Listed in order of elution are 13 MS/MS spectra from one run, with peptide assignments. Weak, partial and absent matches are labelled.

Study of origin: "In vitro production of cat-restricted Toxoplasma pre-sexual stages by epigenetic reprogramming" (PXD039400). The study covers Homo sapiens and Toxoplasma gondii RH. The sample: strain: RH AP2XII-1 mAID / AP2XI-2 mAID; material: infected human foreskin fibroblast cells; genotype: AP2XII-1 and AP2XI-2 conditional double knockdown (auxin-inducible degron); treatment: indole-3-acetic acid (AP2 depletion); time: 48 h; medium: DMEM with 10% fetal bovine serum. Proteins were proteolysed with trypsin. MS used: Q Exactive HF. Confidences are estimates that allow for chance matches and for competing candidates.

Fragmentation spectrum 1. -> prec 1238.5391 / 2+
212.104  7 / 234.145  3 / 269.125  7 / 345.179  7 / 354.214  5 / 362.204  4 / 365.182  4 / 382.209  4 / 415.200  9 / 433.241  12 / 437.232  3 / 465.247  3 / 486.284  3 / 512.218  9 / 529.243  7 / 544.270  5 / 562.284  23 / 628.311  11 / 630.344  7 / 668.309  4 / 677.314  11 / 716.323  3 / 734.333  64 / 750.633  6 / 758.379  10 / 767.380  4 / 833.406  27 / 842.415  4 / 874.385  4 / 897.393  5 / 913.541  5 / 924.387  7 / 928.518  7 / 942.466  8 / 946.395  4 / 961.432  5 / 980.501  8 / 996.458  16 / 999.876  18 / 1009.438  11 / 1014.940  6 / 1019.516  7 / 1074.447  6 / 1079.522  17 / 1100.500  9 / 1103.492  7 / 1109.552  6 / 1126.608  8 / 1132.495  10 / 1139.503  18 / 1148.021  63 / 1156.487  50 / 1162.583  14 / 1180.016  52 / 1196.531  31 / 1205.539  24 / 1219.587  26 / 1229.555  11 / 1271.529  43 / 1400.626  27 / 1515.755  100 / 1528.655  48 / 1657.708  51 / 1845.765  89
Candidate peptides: {"NPGIM(ox)VGMEEKDC(cam)YVGDEAQSK with an M+3 precursor": "near certain"}
PTMs: oxidation on M5 and carbamidomethylation on C13
Explained intensity: 60%
Order not shown by the fragments: G7-M8, S21-K22
Ions assigned: b2 212.104, y2 234.145, b3 269.125, y3-NH3 345.179, a4 354.214, y3 362.204, b4-NH3 365.182, b4 382.209, int(PGIM(ox)) 415.200, y4 433.241, b5-CH4SO 465.247, b5-NH3 512.218, b5 529.243, y5-H2O 544.270, y5 562.284, b6 628.311, b7-NH3 668.309, y6 677.314, y7-H2O 716.323, y7 734.333, y8 833.406, y9 996.458, b10 1074.447, y21-CH4SO++ 1148.021, y10 1156.487, y21++ 1180.016, y11 1271.529, y13 1528.655, y14 1657.708, y16 1845.765

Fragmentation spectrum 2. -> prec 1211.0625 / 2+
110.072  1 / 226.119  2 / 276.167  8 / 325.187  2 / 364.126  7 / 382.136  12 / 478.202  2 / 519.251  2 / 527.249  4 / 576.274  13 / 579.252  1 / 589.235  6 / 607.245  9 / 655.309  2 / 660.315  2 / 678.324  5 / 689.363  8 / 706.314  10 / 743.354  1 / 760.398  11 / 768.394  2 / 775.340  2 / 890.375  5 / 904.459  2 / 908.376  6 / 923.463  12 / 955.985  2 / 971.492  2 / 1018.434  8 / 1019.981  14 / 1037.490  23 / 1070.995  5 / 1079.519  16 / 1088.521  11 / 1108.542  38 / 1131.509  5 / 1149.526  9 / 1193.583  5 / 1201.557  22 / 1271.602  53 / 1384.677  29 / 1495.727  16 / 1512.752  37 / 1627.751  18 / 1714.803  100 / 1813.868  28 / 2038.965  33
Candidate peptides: {"EDHPQVSDQLYANYAIGQDTR with an M+1 precursor": "near certain"}
PTMs: none
Explained intensity: 97%
Order not shown by the fragments: E1-D2, P4-Q5, Q18-D19, T20-R21
Ions assigned: immonium H 110.072, int(PQ) 226.119, y2 276.167, int(PQV) 325.187, b3-H2O 364.126, b3 382.136, int(DHPQ) 478.202, y4 519.251, int(PQVSD) 527.249, y5 576.274, a5 579.252, b5-H2O 589.235, b5 607.245, int(PQVSDQ) 655.309, a6 678.324, y6 689.363, b6 706.314, y7-NH3 743.354, y7 760.398, b7-H2O 775.340, b8-H2O 890.375, b8 908.376, y8 923.463, b9-H2O 1018.434, y18++ 1019.981, y9 1037.490, y19-H2O++ 1079.519, y19++ 1088.521, y10 1108.542, b10-H2O 1131.509, b10 1149.526, prec-H2O++ 1201.557, y11 1271.602, y12 1384.677, y13-NH3 1495.727, y13 1512.752, y14 1627.751, y15 1714.803, y16 1813.868, y18 2038.965

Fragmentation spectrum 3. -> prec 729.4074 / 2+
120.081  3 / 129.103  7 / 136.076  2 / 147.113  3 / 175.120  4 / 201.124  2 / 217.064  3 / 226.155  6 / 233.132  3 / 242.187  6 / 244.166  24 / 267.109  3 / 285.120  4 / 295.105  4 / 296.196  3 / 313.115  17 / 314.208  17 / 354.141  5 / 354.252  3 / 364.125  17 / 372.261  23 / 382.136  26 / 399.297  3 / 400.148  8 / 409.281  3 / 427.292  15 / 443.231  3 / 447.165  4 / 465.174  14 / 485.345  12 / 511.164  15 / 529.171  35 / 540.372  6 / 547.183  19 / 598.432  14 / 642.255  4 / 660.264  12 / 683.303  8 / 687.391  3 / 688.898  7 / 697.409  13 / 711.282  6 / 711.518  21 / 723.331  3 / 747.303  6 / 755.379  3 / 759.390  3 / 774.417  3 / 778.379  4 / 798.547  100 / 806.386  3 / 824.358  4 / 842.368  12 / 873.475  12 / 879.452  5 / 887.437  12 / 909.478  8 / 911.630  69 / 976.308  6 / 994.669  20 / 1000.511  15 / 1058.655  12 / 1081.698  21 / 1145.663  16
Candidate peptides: {"GN(-nh3)GTSM(ox)ISLIIKPK": "likely"}
Ions assigned: y1-H2O 129.103, y1 147.113, int(IS) 201.124, y2-H2O 226.155, int(IK) 242.187, y2 244.166, a4 285.120, b4-H2O 295.105, int(ISL-H2O) 296.196, b4 313.115, int(ISL) 314.208, y3-H2O 354.252, y3 372.261, b5-H2O 382.136, b5 400.148, int(ISLI) 427.292, y4 485.345, b6-H2O 529.171, b6 547.183, y5 598.432, b7-H2O 642.255, b7 660.264, b8-CH4SO 683.303, prec-CH4SO++ 697.409, y6 711.518, b8 747.303, y7 798.547, b9-H2O 842.368, y8 911.630, y9-CH4SO 994.669, y10-CH4SO 1081.698

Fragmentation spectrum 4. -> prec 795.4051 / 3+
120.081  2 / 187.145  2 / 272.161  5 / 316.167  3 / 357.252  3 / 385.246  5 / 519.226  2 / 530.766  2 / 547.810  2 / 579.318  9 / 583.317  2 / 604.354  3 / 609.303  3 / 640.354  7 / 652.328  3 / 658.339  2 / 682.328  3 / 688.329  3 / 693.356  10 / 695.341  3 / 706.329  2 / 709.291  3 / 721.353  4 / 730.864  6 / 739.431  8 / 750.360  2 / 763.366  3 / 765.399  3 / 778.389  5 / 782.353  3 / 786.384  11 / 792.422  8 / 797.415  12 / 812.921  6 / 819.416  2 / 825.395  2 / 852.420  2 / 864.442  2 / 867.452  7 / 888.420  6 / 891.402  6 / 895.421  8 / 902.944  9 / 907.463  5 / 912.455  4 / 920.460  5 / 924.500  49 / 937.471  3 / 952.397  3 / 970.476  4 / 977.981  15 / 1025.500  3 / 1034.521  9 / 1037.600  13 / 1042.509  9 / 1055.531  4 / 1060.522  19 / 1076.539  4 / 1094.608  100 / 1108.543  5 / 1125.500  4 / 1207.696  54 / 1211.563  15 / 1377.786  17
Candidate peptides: {"APFIDQSHSLNIHMVNPTYAK with an M+1 precursor": "very likely"}
PTMs: none
Explained intensity: 22%
Order not shown by the fragments: A1-F3, Q6-S7, H8-I12, P17-K21
Ions assigned: immonium F 120.081, b3 316.167, y9++ 530.766, y5 579.318, int(PFIDQS) 688.329, y6 693.356, b13++ 730.864, y7 792.422, y14++ 812.921, b16++ 902.944, y16++ 920.460, y17++ 977.981, y18-H2O++ 1025.500, y18++ 1034.521, y9-H2O 1042.509, y9 1060.522

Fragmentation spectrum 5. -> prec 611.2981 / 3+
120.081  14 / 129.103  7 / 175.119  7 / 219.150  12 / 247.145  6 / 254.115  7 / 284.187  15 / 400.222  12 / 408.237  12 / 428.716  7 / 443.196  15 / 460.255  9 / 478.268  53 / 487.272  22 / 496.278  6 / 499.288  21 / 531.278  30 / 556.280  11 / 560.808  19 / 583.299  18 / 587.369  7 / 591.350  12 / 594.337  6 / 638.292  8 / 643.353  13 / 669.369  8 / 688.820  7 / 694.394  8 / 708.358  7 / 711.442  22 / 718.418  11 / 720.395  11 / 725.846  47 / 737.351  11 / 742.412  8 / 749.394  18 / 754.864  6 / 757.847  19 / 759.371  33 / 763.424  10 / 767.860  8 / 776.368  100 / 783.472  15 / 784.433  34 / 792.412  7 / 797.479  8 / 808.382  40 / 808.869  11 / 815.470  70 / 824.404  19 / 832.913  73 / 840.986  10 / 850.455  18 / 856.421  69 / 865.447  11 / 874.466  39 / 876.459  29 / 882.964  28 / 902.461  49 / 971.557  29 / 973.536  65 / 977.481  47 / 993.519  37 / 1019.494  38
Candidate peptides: {"TLC(cam)IPFDQPPMPEGTK with an M+1 precursor": "toss-up"}
Ions assigned: immonium F 120.081, y1-H2O 129.103, y8++ 428.716, y5 531.278, y7 759.371, y14++ 808.869, y8 856.421

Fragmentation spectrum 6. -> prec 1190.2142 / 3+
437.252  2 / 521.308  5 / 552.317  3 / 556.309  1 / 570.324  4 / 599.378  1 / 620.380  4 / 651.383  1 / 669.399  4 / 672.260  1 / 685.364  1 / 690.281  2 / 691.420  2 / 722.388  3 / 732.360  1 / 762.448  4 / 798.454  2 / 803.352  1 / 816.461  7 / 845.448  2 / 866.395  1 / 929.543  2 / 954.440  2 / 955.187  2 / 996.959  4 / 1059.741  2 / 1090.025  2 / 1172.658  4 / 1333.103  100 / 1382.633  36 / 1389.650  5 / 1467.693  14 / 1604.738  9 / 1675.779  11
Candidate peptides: {"LSMGDEGIVPMEESVSAVRPEEEEEDVADVYR with an M+2 precursor": "very likely"}
PTMs: none
Explained intensity: 68%
Order not shown by the fragments: L1-E6, P10-E13, S14-V15, S16-D26, V27-D29, V30-R32
Ions assigned: y3 437.252, b7-H2O 672.260, b7 690.281, y6 722.388, b8 803.352, y17++ 996.959, y19++ 1090.025, y23++ 1333.103, y24++ 1382.633, y26++ 1467.693

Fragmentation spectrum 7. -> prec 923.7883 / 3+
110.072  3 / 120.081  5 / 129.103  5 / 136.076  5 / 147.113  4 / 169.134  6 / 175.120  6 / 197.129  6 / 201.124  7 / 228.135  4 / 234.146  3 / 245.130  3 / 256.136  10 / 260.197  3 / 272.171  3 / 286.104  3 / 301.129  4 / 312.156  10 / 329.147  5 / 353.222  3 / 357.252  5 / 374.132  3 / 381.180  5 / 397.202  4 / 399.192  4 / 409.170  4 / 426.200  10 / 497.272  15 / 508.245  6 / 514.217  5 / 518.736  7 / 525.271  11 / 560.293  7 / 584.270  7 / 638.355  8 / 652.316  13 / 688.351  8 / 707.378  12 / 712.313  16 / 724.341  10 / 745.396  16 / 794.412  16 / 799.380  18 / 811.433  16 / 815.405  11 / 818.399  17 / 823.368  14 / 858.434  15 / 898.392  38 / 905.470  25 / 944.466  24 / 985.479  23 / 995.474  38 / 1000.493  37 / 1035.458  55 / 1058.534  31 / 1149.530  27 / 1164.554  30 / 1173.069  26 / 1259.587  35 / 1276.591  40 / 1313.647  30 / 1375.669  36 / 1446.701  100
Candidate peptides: {"DIPVDNVQ(deam)LNDVAVQLHWEEGYSK": "toss-up", "DIPVDN(deam)VQLNDVAVQLHWEEGYSK": "long shot", "DIPVDNVQLN(deam)DVAVQLHWEEGYSK": "long shot"}
Ions assigned (best match): immonium H 110.072, y1-H2O 129.103, immonium Y 136.076, y1 147.113, int(PV-CO) 169.134, int(PV) 197.129, a2 201.124, int(LN) 228.135, y2 234.146, int(PVD) 312.156, int(VDN) 329.147, y3 397.202, int(PVDN) 426.200, int(PVDNV) 525.271, y6 712.313, y7 898.392, y16++ 944.466, y17-NH3++ 1000.493, y8 1035.458, y18++ 1058.534, y20-NH3++ 1164.554, y20++ 1173.069, y10-NH3 1259.587, y10 1276.591, y11 1375.669, y12 1446.701

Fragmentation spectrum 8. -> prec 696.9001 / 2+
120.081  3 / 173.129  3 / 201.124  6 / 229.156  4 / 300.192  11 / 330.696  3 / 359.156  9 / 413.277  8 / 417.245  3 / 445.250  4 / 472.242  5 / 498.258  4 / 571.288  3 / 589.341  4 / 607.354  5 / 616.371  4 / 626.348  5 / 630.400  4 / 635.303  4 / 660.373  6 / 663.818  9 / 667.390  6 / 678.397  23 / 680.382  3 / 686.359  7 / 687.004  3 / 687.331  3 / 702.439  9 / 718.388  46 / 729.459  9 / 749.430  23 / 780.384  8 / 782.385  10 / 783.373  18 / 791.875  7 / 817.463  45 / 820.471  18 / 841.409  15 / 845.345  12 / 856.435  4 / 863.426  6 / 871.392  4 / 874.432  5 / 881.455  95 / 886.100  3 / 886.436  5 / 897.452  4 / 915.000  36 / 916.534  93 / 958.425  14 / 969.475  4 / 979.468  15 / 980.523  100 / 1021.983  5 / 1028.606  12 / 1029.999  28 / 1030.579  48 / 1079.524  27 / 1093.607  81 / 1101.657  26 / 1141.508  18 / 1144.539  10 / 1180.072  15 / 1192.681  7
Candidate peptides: {"SLVIVYPLDFAR": "likely"}
Ions assigned: immonium F 120.081, a2 173.129, b2 201.124, b3 300.192, b4 413.277, y6 718.388, y7 881.455, y8 980.523, y9 1093.607, y10 1192.681

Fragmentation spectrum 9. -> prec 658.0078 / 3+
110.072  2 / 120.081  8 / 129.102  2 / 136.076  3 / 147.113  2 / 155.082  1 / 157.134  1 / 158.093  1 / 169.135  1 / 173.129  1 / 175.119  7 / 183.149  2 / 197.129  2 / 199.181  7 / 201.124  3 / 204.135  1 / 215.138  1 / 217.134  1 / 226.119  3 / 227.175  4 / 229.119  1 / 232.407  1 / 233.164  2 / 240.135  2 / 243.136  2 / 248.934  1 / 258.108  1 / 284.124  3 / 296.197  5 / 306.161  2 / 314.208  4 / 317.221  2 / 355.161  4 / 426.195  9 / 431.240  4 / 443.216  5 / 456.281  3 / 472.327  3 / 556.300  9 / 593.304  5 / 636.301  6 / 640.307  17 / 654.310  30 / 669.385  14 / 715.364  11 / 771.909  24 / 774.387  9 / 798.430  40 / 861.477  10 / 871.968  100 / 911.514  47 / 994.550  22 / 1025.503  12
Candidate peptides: {"PGEAALDLFM(ox)IEILHMR": "near certain"}
PTMs: oxidation on M10
Explained intensity: 49%
Order not shown by the fragments: P1-G2, L6-D7, L8-M10
Ions assigned: immonium H 110.072, immonium F 120.081, b2 155.082, y1-NH3 158.093, y1 175.119, int(IL-CO) 199.181, int(LD-CO) 201.124, int(IE-CO) 215.138, int(IL) 227.175, int(LD) 229.119, int(IE) 243.136, int(GEA) 258.108, b3 284.124, y2 306.161, b4 355.161, b5 426.195, y3 443.216, y4 556.300, b7-H2O 636.301, b7 654.310, y5 669.385, y6 798.430, y7 911.514, y8-CH4SO 994.550

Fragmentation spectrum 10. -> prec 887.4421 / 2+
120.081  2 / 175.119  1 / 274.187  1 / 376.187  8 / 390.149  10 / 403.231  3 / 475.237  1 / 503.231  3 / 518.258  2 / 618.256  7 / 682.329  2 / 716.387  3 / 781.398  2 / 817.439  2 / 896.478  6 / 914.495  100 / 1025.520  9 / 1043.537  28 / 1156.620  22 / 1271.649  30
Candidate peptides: {"C(pyrocam)VFLDLEPTVVDEVR": "likely"}
Ions assigned: immonium F 120.081, y1 175.119, y2 274.187, int(FLD) 376.187, b3 390.149, y3 403.231, a4 475.237, b4 503.231, y4 518.258, b5 618.256, y6 716.387, y7 817.439, y8-H2O 896.478, y8 914.495, y9-H2O 1025.520, y9 1043.537, y10 1156.620, y11 1271.649

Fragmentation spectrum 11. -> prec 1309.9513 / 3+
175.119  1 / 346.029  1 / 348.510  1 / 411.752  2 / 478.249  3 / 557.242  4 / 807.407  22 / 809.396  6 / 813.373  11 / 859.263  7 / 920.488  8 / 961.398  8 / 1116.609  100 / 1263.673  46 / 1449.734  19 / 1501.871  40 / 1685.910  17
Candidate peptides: {"AEAADVANAVLDGTDC(cam)VMLSGETAN(deam)GEFPVITVETMAR with an M+2 precursor": "toss-up", "AEAADVANAVLDGTDC(cam)VMLSGETANGEFPVITVETMAR with an M+3 precursor": "long shot"}
Either deamidation, or the instrument picked a heavier isotope.
Ions assigned (best match): y1 175.119, y4 478.249, y7 807.407, y15-H2O++ 809.396, b9 813.373, y8 920.488, y10 1116.609, y11 1263.673, y13 1449.734

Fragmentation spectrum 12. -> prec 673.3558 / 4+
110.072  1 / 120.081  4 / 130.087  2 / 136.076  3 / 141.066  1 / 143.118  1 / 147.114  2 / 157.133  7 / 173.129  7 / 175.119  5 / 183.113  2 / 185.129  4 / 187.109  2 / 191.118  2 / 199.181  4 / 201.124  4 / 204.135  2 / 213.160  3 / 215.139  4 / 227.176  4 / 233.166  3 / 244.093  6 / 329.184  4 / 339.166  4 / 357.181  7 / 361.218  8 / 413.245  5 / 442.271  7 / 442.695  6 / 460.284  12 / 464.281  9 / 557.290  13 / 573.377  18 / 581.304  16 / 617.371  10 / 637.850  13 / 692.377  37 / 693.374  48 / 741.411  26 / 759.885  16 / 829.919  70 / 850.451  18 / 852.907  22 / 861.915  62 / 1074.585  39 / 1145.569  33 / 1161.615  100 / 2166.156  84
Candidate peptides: {"SLQDIIAILGM(ox)DELSEEDKLVVSR with an M+1 precursor": "near certain"}
PTMs: oxidation on M11
Explained intensity: 69%
Order not shown by the fragments: S1-L2, D4-I5, I6-A7, G10-M11, D12-E13, E16-K19, V22-S23
Ions assigned: int(IA-CO) 157.133, a2 173.129, y1 175.119, b2-H2O 183.113, int(IA) 185.129, int(VS) 187.109, int(II-CO) 199.181, b2 201.124, int(LV) 213.160, int(II) 227.176, int(QD) 244.093, b3 329.184, y3 361.218, y4-H2O 442.271, y4 460.284, b5 557.290, y5 573.377, y10++ 581.304, y11++ 637.850, y12-H2O++ 693.374, b7 741.411, y13++ 759.885, y15-CH4SO++ 829.919, y15-H2O++ 852.907, y15++ 861.915, y9 1074.585, y10 1161.615

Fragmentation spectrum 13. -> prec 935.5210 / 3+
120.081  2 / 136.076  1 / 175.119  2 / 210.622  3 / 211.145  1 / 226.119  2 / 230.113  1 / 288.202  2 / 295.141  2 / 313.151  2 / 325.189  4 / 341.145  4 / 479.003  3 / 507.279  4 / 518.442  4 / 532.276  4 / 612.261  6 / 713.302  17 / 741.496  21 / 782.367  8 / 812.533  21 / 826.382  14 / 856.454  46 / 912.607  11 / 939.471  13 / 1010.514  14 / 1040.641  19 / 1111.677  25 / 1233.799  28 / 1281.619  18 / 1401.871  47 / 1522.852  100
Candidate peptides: {"VGFIDPAGVPQSLPDQAAEVAGVLLALR with an M+1 precursor": "very likely"}
PTMs: none
Explained intensity: 59%
Order not shown by the fragments: V1-D5, P6-V9, P10-L13, P14-A17, E19-V20, G22-A26
Ions assigned: immonium F 120.081, y1 175.119, int(LP) 211.145, int(PQ) 226.119, y2 288.202, int(PQS-H2O) 295.141, int(PQS) 313.151, int(VPQ) 325.189, int(PDQ) 341.145, b5 532.276, int(PDQAAE) 612.261, y7 741.496, y8 812.533, b9 856.454, y10 1040.641, y11 1111.677, y15 1522.852